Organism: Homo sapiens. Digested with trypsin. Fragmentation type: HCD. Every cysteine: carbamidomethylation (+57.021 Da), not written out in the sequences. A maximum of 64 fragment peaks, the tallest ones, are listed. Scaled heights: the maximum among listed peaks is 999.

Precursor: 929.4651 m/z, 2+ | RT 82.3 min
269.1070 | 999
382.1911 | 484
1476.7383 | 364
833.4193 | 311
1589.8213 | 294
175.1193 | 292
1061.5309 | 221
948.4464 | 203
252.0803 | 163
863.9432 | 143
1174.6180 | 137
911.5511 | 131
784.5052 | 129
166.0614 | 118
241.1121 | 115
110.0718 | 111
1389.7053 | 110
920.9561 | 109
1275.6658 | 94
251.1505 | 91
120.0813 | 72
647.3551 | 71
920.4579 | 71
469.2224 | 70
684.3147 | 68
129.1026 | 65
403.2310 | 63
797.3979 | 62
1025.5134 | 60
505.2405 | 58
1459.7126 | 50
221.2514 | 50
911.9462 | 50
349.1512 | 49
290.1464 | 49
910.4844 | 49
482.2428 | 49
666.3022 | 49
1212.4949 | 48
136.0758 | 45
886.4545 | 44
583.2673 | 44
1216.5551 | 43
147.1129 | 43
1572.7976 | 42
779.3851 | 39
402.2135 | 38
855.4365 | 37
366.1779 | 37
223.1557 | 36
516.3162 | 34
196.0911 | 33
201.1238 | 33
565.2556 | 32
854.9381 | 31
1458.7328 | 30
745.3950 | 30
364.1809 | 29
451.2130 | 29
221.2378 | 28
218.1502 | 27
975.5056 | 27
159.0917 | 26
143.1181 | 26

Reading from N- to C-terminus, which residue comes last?
R, that is, arginine.

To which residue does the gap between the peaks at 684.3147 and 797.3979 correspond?
That is a gap of 113.0832, so it matches leucine or isoleucine (L/I) (residue mass 113.0841).

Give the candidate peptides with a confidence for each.
MHLSNTLLDGEMIIDR - confident

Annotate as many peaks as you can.
110.07 -> imm(H), 175.12 -> y1, 201.12 -> int. LS, 223.16 -> int. HL-CO, 241.11 -> a2, 251.15 -> int. HL, 269.11 -> b2, 290.15 -> y2, 364.18 -> b3-H2O, 382.19 -> b3, 403.23 -> y3, 451.21 -> b4-H2O, 469.22 -> b4, 516.32 -> y4, 565.26 -> b5-H2O, 583.27 -> b5, 647.36 -> y5, 666.30 -> b6-H2O, 684.31 -> b6, 779.39 -> b7-H2O, 797.40 -> b7, 833.42 -> y7, 854.94 -> y15-H2O++, 855.44 -> y15-NH3++, 863.94 -> y15++, 910.48 -> b8, 920.46 -> prec-H2O++, 920.96 -> prec-NH3++, 948.45 -> y8, 1025.51 -> b9, 1061.53 -> y9, 1174.62 -> y10, 1275.67 -> y11, 1389.71 -> y12, 1458.73 -> y13-H2O, 1459.71 -> y13-NH3, 1476.74 -> y13, 1572.80 -> y14-NH3, 1589.82 -> y14

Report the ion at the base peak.
The signal at m/z 269.1070 corresponds to b2, namely the first 2 residues (MH), charge 1+.